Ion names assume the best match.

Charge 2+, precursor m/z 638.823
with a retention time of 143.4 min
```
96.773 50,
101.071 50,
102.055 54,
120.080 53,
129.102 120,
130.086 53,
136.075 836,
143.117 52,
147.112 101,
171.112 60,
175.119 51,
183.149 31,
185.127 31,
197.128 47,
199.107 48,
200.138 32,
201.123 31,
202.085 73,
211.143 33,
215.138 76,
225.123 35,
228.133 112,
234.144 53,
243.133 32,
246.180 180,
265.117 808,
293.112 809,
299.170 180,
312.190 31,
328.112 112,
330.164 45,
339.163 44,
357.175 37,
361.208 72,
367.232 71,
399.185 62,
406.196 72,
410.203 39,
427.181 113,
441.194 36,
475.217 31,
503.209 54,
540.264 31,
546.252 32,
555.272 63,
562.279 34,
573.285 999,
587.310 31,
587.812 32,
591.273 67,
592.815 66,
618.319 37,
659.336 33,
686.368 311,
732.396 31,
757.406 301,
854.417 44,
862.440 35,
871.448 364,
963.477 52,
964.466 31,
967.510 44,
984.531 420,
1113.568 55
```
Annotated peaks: no ion series assigned
Likeliest peptide: unknown
Measured neutral mass: 1275.631 Da

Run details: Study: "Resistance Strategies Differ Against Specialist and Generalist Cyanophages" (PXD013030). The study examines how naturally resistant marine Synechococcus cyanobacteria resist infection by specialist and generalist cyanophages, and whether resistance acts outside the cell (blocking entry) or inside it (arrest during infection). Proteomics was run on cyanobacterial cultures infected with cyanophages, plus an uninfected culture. Experimental condition: organism: Synechococcus; treatment: cyanophage infection. Protease for the digest: trypsin. Precursors were fragmented using HCD; instrument: Q Exactive.